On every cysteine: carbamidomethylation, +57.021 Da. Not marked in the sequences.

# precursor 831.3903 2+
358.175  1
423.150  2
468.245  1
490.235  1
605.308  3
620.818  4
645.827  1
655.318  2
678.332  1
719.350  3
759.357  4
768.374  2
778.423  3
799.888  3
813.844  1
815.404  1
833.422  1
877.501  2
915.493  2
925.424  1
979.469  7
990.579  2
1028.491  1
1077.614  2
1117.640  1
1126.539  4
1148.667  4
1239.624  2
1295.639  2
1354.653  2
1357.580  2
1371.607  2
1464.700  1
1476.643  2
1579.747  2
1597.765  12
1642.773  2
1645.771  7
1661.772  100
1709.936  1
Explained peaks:
468.245	y4
605.308	y5 +H
719.350	y6 +N
979.469	y8 +M(ox)I
490.235	y8++
1126.539	y9 +F
1239.624	y10 +L
1354.653	y11 +D
759.357	y12++ +Y
423.150	b4
1357.580	b11
815.404	y7-NH3
925.424	b8-H2O
1661.772	precursor
Candidates:
#1 GSYDLFM(ox)INHYASK (near certain)
Formula: C75H108N18O23S
Theoretical neutral mass: 1660.7555 Da
Precursor error: +6.3 ppm
Intensity explained: 68%
Cleavages seen: 9 of 13
Neutral mass: 1660.766 Da
Stretches of unproven order: G1-S2, M7-I8, A12-K14

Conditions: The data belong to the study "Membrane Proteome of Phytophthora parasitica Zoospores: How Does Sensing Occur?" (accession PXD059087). This sample is of Phytophthora nicotianae origin. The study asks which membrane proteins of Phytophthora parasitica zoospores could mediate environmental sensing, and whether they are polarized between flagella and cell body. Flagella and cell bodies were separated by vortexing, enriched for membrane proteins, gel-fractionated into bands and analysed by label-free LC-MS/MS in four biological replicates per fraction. Sample conditions: material: zoospore flagella membrane fraction; time: zoospore stage; medium: V8 liquid medium, then 2% water agar for 7 days, zoospores released in water; extract: membrane-enriched (Mem-PER), SDS-PAGE gel band in-gel tryptic digest. Peptides were produced with trypsin as the protease. Instrument | timsTOF Pro.